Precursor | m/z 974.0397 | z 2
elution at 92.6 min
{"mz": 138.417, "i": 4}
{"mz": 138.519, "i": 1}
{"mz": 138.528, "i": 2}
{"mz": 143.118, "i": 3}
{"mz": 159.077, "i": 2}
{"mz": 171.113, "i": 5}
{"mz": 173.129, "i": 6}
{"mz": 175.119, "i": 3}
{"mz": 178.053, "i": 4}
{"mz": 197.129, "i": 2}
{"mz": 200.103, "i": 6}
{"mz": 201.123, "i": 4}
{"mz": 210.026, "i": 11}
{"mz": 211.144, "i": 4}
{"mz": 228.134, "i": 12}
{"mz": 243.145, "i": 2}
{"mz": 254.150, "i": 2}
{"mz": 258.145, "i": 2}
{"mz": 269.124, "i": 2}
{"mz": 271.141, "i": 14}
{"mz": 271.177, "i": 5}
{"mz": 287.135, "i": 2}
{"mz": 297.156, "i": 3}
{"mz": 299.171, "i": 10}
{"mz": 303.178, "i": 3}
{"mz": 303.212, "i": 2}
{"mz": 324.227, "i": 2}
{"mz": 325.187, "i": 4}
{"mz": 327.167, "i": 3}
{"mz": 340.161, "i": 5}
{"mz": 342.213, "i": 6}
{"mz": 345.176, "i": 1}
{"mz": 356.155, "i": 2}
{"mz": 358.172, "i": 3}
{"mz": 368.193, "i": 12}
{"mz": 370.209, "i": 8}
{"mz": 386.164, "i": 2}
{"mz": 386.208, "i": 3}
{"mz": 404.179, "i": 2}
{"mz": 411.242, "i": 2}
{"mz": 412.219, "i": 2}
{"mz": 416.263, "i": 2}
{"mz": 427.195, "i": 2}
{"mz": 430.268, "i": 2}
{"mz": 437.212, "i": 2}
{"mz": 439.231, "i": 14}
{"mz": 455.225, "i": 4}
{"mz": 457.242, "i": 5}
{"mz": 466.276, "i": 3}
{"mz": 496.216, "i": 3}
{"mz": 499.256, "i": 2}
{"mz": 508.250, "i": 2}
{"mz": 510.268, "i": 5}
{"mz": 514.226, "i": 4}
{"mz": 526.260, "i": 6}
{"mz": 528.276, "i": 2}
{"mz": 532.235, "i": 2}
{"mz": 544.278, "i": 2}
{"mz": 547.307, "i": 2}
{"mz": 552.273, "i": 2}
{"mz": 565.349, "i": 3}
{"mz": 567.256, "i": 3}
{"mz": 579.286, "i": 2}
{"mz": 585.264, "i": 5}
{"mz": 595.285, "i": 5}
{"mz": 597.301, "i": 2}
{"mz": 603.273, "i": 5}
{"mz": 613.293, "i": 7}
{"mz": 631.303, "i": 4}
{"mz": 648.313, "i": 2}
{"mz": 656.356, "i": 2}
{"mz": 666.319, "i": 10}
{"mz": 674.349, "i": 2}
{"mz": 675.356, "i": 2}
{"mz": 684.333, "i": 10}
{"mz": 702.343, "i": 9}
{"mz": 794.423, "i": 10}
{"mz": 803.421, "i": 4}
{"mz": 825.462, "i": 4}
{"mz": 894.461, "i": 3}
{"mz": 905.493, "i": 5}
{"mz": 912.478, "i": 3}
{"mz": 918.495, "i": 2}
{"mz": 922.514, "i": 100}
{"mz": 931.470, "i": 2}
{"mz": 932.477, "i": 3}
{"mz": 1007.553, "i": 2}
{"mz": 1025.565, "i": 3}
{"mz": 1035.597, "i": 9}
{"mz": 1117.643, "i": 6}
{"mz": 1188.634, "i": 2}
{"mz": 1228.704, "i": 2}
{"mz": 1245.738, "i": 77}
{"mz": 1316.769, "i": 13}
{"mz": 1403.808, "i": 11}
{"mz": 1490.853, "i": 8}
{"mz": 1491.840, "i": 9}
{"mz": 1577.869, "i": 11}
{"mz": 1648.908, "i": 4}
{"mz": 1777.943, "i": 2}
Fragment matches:
143.118: a2
159.077: internal-AS
171.113: b2
200.103: internal-AGA
211.144: internal-PI
228.134: b3
271.141: internal-AGAA
271.177: a4
287.135: internal-GAAS
299.171: b4
303.212: y2
324.227: internal-PII
342.213: a5
370.209: b5
439.231: b6-H2O
457.242: b6
466.276: y3
526.260: b7-H2O
544.278: b7
565.349: y4
613.293: b8-H2O
631.303: b8
674.349: a9
684.333: b9-H2O
702.343: b9
825.462: y6
894.461: b11-H2O
905.493: y7-NH3
912.478: b11
922.514: y7
1007.553: b12-H2O
1025.565: b12
1035.597: y8
1228.704: y10-NH3
1245.738: y10
1316.769: y11
1403.808: y12
1490.853: y13
1577.869: y14
1648.908: y15
Top candidate: VAGAASSSAPIIPPYVYRK
P(correct): 0.99
Modifications: none | Calculated mass: 1946.0625 Da | Backbone bonds with an ion: 14 of 18 | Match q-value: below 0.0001 | Organism: Leishmania tarentolae | Precursor neutral mass: 1946.065 Da

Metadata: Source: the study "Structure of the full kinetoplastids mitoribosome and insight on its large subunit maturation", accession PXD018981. The study's record names Leishmania tarentolae and Trypanosoma cruzi cruzi. Protein digestion was performed with trypsin. Fragmentation was carried out by HCD, with Q Exactive as the instrument.